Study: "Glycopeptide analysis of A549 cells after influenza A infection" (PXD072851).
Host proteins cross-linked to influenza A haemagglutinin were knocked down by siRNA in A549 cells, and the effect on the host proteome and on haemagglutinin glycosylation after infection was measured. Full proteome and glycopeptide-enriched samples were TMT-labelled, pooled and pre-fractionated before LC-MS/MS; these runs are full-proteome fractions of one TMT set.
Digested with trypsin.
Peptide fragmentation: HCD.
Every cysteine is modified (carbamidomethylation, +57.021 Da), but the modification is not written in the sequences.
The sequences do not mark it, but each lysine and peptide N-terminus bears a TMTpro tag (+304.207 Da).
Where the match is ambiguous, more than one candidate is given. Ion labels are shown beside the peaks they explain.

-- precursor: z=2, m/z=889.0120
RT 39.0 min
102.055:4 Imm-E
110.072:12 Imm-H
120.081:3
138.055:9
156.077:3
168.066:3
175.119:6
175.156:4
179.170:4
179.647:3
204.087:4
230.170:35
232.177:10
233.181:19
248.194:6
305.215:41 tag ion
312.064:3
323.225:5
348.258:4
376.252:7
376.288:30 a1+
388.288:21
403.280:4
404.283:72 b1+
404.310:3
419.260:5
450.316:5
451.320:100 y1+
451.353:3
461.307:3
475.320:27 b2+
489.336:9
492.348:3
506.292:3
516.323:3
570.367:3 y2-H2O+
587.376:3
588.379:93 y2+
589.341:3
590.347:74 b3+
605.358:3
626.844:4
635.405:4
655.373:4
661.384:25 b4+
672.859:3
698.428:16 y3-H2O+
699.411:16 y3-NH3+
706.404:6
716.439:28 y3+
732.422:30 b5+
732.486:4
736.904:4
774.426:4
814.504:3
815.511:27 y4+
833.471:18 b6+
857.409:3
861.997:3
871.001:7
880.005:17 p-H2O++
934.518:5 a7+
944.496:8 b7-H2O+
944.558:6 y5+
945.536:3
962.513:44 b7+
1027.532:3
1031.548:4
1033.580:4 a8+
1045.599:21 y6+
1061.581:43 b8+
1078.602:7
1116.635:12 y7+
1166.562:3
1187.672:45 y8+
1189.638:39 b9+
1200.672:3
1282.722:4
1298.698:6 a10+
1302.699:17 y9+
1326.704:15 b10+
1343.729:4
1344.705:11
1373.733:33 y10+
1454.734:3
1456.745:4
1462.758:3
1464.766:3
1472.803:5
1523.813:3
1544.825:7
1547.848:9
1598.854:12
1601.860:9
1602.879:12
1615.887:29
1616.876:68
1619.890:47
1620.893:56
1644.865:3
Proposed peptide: VADAATEVQHK
How sure: 0.99
Chemical formula: C65[13C]14H131N17[15N]4O24
Error: +3.8 ppm
Intensity explained: 62%
Bonds covered: 10 of 10
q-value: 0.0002
Species: Homo sapiens
Order not fixed by the main ion series: none